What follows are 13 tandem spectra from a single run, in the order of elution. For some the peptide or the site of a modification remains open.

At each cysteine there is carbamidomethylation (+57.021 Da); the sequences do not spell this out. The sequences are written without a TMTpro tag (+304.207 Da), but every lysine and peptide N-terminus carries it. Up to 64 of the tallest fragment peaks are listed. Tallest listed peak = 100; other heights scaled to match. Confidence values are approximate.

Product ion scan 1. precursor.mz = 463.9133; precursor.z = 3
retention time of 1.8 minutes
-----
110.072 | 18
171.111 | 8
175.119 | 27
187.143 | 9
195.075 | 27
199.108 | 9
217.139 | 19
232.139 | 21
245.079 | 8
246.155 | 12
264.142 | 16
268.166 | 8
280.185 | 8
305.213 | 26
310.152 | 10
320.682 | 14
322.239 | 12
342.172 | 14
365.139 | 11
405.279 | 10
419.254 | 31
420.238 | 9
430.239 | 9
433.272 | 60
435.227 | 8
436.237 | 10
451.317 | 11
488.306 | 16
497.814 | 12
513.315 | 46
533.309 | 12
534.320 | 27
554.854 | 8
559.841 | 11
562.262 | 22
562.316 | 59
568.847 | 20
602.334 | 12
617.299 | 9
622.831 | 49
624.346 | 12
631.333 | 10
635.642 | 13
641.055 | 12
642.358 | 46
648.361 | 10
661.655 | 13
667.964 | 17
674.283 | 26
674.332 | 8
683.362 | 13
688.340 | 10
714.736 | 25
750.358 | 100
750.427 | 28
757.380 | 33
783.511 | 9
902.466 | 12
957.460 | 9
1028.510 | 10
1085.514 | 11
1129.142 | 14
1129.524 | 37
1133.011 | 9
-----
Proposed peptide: QEADEAT(-h2o)LAR
Estimated confidence: probable
Other candidates: -
Monoisotopic mass: 1388.7220 Da; Cleavages seen: 7 of 9; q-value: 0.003; From protein: Glial fibrillary acidic protein (GFAP, P14136); Protein positions: 174-183; Taxon: Homo sapiens; Stretches of unproven order: A6-L8
Peak assignments: 175.119 y1 | 246.155 y2 | 513.315 y5 | 642.358 y6 | 757.380 y7 | 957.460 y9 | 433.272 b1 | 562.316 b2 | 624.346 y6-H2O | 405.279 a1 | 534.320 a2 | 268.166 int AT(-h2o)L | 305.213 intact tag

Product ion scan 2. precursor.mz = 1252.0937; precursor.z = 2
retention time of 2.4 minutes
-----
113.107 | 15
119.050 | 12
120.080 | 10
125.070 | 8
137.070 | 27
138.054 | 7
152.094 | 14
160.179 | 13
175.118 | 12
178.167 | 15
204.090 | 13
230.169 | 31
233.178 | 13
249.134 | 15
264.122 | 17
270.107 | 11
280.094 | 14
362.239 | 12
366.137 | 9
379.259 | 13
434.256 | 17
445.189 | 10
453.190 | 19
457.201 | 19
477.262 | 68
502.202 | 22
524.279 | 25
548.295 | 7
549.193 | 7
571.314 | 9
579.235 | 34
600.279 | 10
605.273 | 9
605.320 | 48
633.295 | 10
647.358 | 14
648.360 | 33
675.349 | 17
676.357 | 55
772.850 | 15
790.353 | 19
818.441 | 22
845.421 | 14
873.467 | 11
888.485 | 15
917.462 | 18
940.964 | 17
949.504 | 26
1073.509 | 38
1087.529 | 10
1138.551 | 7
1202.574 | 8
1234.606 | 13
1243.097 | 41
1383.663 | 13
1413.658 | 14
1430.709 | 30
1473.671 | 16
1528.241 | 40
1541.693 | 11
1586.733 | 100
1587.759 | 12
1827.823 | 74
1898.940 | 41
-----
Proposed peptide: GDAGAP(ox)GAP(ox)GSQGAP(ox)GLQGMP(ox)GER
Estimated confidence: likely
Other candidates: -
Peak assignments: 175.118 y1 | 605.273 y5 | 790.353 y7 | 1073.509 y10 | 1473.671 y15 | 1586.733 y16 | 1827.823 y19 | 362.239 b1 | 477.262 b2 | 548.295 b3 | 605.320 b4 | 676.357 b5 | 917.462 b8 | 1087.529 b10 | 1430.709 b14 | 1898.940 b19 | 457.201 y4-NH3 | 1413.658 b14-NH3 | 648.360 a5 | 1243.097 p-H2O^2 | 600.279 int P(ox)GLQGM

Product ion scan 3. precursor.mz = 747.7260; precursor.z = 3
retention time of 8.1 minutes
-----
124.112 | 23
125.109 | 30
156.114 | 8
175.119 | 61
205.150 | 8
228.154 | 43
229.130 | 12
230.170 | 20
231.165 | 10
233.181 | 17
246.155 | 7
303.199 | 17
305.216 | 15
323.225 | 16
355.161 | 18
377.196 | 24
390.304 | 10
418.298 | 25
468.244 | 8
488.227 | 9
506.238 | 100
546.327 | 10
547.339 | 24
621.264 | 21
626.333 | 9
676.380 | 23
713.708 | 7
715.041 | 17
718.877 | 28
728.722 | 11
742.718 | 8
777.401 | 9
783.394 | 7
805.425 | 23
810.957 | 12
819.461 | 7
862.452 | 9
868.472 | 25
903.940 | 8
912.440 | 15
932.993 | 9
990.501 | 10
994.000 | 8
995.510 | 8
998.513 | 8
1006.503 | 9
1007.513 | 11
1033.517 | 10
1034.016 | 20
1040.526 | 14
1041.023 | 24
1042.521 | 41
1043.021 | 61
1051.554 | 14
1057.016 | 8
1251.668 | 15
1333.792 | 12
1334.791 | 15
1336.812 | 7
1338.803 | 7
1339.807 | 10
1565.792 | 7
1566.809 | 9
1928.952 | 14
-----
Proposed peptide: LEEEGQSLKD(-h2o)EM(ox)AR
Estimated confidence: possible
Other candidates: LEEEGQSLKDE(-h2o)M(ox)AR (unlikely)
The fragments leave the site open.
From protein: Glial fibrillary acidic protein (GFAP, P14136); Protein positions: 331-344; Taxon: Homo sapiens
Peak assignments under the best match: 175.119 y1 | 246.155 y2 | 1051.554 y6 | 1251.668 y8 | 626.333 y8^2 | 718.877 y10^2 | 1565.792 y11 | 783.394 y11^2 | 912.440 y13^2 | 418.298 b1 | 547.339 b2 | 676.380 b3 | 805.425 b4 | 862.452 b5 | 990.501 b6 | 998.513 b12^2 | 1034.016 b13^2 | 229.130 y2-NH3 | 903.940 y13-NH3^2 | 390.304 a1 | 305.216 intact tag | 1566.809 y11 13C

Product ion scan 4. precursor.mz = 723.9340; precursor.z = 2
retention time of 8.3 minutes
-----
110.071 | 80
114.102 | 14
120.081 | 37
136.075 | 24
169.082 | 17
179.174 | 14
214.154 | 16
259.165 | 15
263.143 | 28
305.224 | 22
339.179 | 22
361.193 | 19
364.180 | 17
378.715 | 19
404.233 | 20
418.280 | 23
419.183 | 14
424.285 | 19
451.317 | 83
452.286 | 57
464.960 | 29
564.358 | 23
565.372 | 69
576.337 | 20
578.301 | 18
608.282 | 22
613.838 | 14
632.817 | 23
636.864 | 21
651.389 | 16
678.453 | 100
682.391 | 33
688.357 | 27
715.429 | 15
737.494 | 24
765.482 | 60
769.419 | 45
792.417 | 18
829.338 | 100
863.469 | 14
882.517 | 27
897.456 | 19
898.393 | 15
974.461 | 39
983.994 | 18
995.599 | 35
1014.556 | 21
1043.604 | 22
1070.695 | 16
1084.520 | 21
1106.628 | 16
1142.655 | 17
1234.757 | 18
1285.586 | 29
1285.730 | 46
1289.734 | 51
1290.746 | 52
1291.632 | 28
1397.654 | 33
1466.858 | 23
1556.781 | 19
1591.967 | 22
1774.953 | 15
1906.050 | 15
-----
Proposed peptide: FLISACK
Estimated confidence: probable
Other candidates: -
Monoisotopic mass: 1445.8562 Da; Cleavages seen: 5 of 6; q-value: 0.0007; From protein: Serine-threonine kinase receptor-associated protein (STRAP, Q9Y3F4); Protein positions: 31-37; Taxon: Homo sapiens; Specificity: one end was not made by the enzyme; Stretches of unproven order: A5-C6
Peak assignments: 451.317 y1 | 682.391 y3 | 769.419 y4 | 882.517 y5 | 995.599 y6 | 452.286 b1 | 565.372 b2 | 678.453 b3 | 765.482 b4 | 424.285 a1 | 737.494 a4 | 715.429 p-NH3^2 | 120.081 immonium F

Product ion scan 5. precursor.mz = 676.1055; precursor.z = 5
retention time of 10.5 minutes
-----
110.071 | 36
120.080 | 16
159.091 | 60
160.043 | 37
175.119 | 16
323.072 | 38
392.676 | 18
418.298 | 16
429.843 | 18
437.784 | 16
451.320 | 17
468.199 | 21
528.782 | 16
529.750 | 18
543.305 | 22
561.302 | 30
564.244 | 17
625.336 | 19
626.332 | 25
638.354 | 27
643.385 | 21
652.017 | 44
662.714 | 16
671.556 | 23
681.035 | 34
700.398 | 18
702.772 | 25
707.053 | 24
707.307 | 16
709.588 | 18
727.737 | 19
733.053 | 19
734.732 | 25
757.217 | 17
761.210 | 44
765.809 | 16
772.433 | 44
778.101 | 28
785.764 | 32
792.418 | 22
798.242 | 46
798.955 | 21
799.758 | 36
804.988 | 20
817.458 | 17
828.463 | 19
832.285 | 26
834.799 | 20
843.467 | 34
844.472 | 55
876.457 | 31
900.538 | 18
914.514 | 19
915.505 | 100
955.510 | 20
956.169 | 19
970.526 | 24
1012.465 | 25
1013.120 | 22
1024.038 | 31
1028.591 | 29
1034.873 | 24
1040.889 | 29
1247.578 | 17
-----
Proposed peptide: N(deam)LLRNPCGEEDLEGWCDVEHGGDGWR isolated at M+1
Estimated confidence: unlikely
Other candidates: NLLRN(deam)PCGEEDLEGWCDVEHGGDGWR isolated at M+1 (unlikely)
Peak assignments under the best match: 175.119 y1 | 392.676 y7^2 | 1012.465 y9 | 564.244 y10^2 | 429.843 y11^3 | 765.809 y13^2 | 110.071 immonium H | 159.091 immonium W

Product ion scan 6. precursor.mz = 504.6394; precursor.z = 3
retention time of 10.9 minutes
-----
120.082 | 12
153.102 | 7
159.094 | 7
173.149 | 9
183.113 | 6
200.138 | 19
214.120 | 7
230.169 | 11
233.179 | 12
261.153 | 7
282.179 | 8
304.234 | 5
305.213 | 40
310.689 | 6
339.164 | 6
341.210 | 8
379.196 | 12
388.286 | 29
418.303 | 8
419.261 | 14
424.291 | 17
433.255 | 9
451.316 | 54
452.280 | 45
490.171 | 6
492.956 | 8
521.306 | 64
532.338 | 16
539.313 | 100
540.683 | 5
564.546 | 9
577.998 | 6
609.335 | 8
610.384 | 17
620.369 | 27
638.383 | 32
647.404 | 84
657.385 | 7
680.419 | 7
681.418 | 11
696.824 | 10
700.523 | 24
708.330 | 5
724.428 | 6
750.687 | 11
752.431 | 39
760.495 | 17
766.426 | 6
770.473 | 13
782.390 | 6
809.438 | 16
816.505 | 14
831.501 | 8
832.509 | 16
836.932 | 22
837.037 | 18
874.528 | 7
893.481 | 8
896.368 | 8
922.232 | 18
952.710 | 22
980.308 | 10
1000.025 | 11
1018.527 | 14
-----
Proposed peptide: FSVNLD(-h2o)VK
Estimated confidence: probable
Other candidates: -
Monoisotopic mass: 1510.9005 Da; Cleavages seen: 6 of 7; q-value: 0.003; From protein: Alpha-crystallin B chain (CRYAB, P02511); Protein positions: 75-82; Taxon: Homo sapiens; Stretches of unproven order: D6-V7
Peak assignments: 451.316 y1 | 647.404 y3 | 760.495 y4 | 874.528 y5 | 452.280 b1 | 539.313 b2 | 638.383 b3 | 752.431 b4 | 521.306 b2-H2O | 620.369 b3-H2O | 424.291 a1 | 610.384 a3 | 724.428 a4 | 214.120 int VN | 120.082 immonium F | 305.213 intact tag

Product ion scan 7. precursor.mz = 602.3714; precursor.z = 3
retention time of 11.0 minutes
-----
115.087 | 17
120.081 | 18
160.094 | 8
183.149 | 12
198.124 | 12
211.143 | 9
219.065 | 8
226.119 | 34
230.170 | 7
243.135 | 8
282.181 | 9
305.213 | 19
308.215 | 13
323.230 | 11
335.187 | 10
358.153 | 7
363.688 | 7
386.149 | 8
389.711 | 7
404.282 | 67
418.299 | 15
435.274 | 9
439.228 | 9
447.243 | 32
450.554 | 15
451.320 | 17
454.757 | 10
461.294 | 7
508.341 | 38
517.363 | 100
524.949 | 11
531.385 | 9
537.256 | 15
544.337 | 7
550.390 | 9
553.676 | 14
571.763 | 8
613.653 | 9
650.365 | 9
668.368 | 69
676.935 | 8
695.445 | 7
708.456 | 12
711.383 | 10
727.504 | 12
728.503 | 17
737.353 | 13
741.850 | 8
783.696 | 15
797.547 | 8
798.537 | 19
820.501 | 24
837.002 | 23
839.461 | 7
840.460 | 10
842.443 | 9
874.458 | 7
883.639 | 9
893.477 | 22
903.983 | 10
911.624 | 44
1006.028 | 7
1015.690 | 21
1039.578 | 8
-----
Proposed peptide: VIPLAIPQCGK isolated at M+1
Estimated confidence: confident
Other candidates: -
Monoisotopic mass: 1803.0938 Da; Cleavages seen: 8 of 10; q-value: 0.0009; From protein: Alcohol dehydrogenase 1A (ADH1A, P07327); Protein positions: 90-100; Taxon: Homo sapiens; Stretches of unproven order: P3-L4, P7-Q8
Peak assignments: 451.320 y1 | 508.341 y2 | 668.368 y3 | 893.477 y5 | 447.243 y5^2 | 404.282 b1 | 517.363 b2 | 727.504 b4 | 798.537 b5 | 911.624 b6 | 183.149 int IP-CO | 198.124 int PQ-CO | 211.143 int IP | 226.119 int PQ | 282.181 int PLA | 386.149 int PQC | 305.213 intact tag | 728.503 b4 13C

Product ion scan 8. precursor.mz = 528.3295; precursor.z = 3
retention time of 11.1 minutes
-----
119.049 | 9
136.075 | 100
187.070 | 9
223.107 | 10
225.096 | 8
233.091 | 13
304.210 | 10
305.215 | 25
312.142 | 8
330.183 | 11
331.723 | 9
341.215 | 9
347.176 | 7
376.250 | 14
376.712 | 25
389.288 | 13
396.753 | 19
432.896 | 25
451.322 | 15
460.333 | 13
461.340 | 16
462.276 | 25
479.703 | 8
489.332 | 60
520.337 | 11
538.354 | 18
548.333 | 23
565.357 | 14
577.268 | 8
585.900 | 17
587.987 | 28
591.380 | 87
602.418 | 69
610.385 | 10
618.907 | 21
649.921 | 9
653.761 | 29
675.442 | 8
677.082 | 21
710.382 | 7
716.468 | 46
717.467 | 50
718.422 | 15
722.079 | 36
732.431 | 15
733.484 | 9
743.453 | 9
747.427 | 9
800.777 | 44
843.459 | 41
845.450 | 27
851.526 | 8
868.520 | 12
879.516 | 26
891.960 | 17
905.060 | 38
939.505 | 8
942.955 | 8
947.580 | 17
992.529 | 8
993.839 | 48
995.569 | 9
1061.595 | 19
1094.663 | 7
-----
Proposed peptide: AILNYIAS(-h2o)K
Estimated confidence: likely
Other candidates: -
Peak assignments: 451.322 y1 | 520.337 y2 | 591.380 y3 | 1094.663 y7 | 376.250 b1 | 489.332 b2 | 602.418 b3 | 716.468 b4 | 879.516 b5 | 461.340 a2 | 851.526 a5 | 341.215 int ILN | 136.075 immonium Y | 305.215 intact tag

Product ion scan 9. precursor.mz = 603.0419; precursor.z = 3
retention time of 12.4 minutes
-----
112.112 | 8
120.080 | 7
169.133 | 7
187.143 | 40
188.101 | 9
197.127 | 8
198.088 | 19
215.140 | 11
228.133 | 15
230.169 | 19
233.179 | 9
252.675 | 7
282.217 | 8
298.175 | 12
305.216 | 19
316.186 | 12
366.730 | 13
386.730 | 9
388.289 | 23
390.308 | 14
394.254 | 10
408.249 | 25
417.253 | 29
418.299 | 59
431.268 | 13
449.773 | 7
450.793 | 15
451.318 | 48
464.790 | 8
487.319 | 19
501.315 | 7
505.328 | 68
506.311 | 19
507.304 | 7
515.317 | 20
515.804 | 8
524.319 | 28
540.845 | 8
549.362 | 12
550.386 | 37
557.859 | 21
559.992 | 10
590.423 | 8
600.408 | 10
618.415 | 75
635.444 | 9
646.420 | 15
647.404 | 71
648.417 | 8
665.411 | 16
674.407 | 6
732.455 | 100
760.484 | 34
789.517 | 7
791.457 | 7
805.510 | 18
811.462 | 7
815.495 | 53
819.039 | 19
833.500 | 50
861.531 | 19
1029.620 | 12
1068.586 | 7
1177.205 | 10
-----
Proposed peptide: ISLNTLTLN(-nh3)VK
Estimated confidence: likely
Other candidates: -
Peak assignments: 451.318 y1 | 550.386 y2 | 647.404 y3 | 760.484 y4 | 861.531 y5 | 431.268 y5^2 | 418.299 b1 | 505.328 b2 | 618.415 b3 | 732.455 b4 | 833.500 b5 | 487.319 b2-H2O | 600.408 b3-H2O | 815.495 b5-H2O | 1029.620 b7-H2O | 590.423 a3 | 805.510 a5 | 187.143 int TL-CO | 197.127 int TL-H2O | 215.140 int TL | 228.133 int LN | 298.175 int TLT-H2O | 316.186 int TLT

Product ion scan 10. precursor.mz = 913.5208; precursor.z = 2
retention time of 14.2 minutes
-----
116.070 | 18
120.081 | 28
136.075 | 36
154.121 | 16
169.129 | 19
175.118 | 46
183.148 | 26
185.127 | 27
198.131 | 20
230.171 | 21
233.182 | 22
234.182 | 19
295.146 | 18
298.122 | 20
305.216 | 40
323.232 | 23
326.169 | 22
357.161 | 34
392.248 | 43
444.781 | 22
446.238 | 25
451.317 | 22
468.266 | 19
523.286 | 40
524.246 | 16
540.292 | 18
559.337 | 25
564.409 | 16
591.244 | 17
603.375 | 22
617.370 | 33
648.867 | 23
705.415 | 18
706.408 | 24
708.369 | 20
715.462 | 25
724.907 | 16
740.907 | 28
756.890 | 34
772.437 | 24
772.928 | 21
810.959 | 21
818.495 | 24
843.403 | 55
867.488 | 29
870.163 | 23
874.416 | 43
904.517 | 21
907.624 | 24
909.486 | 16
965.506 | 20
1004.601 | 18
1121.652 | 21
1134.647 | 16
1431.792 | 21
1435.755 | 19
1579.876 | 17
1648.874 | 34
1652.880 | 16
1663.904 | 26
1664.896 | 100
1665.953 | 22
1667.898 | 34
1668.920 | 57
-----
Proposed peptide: SMANLSVLFGQVVR isolated at M+1
Estimated confidence: confident
Other candidates: -
Monoisotopic mass: 1824.0252 Da; Cleavages seen: 7 of 13; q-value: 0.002; From protein: Mitochondrial potassium channel ATP-binding subunit (ABCB8, Q9NUT2); Protein positions: 424-437; Taxon: Homo sapiens; Stretches of unproven order: A3-N4, S6-V7, F9-V13
Peak assignments: 175.118 y1 | 705.415 y6 | 818.495 y7 | 1004.601 y9 | 559.337 y10^2 | 392.248 b1 | 523.286 b2 | 708.369 b4 | 1435.755 b11-NH3 | 904.517 p-NH3^2 | 120.081 immonium F | 305.216 intact tag

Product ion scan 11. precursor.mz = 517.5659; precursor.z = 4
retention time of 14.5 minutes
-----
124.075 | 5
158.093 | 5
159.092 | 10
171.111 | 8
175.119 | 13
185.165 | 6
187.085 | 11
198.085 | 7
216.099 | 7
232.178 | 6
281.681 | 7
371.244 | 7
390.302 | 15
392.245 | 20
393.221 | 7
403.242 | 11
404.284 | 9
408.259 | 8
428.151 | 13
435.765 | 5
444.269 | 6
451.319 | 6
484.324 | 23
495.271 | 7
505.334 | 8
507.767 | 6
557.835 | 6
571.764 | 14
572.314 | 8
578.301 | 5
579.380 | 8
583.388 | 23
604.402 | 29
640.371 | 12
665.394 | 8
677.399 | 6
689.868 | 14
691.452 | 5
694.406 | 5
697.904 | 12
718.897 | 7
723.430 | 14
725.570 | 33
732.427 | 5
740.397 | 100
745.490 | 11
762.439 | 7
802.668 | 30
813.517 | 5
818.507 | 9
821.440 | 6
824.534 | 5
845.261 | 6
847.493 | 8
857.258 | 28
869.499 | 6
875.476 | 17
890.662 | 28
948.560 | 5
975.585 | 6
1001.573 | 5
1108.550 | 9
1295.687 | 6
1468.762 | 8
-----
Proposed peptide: SLVWGPGLQAAVVLPVR isolated at M+1
Estimated confidence: confident
Other candidates: -
Monoisotopic mass: 2065.2373 Da; Cleavages seen: 10 of 16; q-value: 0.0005; From protein: Protein O-glucosyltransferase 3 (POGLUT3, Q7Z4H8); Protein positions: 32-48; Taxon: Homo sapiens; Stretches of unproven order: W4-G5, P6-G7, L8-Q9, A10-V12, P15-V16
Peak assignments: 175.119 y1 | 371.244 y3 | 484.324 y4 | 583.388 y5 | 824.534 y8 | 392.245 b1 | 505.334 b2 | 604.402 b3 | 847.493 b5 | 1001.573 b7 | 158.093 y1-NH3 | 723.430 y14-NH3^2 | 159.092 immonium W

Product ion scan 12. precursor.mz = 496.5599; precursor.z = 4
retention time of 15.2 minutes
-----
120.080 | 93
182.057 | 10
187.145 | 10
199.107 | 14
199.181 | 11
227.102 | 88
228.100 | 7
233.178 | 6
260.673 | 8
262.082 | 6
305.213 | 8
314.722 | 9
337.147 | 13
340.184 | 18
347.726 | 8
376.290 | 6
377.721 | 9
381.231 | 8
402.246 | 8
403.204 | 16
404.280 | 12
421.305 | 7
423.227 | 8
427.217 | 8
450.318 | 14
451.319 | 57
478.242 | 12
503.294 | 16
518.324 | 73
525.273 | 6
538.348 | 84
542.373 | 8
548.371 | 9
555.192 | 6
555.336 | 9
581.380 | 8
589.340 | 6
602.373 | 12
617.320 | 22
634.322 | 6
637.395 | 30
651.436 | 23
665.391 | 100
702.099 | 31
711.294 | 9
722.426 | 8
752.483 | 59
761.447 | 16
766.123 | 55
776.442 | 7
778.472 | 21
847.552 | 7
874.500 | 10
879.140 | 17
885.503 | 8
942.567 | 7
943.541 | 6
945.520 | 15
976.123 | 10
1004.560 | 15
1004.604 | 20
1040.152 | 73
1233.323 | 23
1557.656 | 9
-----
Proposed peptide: VNFLPEIITLSK isolated at M+1
Estimated confidence: confident
Other candidates: -
Monoisotopic mass: 1981.2109 Da; Cleavages seen: 9 of 11; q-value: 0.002; From protein: Cytoplasmic dynein 1 heavy chain 1 (DYNC1H1, Q14204); Protein positions: 737-748; Taxon: Homo sapiens; Stretches of unproven order: P5-E6
Peak assignments: 451.319 y1 | 538.348 y2 | 651.436 y3 | 752.483 y4 | 404.280 b1 | 518.324 b2 | 665.391 b3 | 778.472 b4 | 1004.560 b6 | 260.673 y2-H2O^2 | 847.552 y5-H2O | 761.447 b4-NH3 | 376.290 a1 | 637.395 a3 | 199.107 int PE-CO | 227.102 int PE | 340.184 int LPE | 120.080 immonium F | 305.213 intact tag

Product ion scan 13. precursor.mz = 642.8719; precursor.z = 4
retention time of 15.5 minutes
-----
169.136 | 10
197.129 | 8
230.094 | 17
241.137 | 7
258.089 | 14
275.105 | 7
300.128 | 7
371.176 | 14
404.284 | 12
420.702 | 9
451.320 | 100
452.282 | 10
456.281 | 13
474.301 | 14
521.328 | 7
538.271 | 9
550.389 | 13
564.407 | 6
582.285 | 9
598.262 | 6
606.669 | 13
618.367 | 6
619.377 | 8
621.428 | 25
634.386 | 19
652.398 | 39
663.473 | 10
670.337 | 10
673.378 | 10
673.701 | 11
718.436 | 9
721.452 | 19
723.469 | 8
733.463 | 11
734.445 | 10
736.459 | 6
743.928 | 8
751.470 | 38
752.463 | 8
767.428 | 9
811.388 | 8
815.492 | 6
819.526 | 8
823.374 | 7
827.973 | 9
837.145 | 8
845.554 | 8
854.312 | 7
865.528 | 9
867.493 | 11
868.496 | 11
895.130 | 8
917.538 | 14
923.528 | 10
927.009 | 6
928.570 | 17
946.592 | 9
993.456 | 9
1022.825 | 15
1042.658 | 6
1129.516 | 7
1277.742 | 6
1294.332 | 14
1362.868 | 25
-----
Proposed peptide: FLSVPCILGQNGISDLVK
Estimated confidence: probable
Other candidates: -
Monoisotopic mass: 2567.4642 Da; Cleavages seen: 8 of 17; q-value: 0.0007; From protein: L-lactate dehydrogenase A chain (LDHA, P00338); Protein positions: 288-305; Taxon: Homo sapiens; Specificity: one end was not made by the enzyme; Stretches of unproven order: L2-S3, P5-G9, Q10-I13, S14-D15
Peak assignments: 451.320 y1 | 550.389 y2 | 663.473 y3 | 865.528 y5 | 1277.742 y9 | 452.282 b1 | 652.398 b3 | 751.470 b4 | 634.386 b3-H2O | 733.463 b4-H2O | 723.469 a4 | 300.128 int GQN | 371.176 int PCI

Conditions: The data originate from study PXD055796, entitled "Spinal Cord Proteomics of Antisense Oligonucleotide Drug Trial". Sample origin: Homo sapiens. Sample conditions: run type: fraction series; material: spinal cord tissue; extract: high-pH reversed-phase peptide fraction; fraction: 43. The protein sample was treated with trypsin for digestion. For these measurements the instrument was Orbitrap Astral and fragmentation was done by HCD.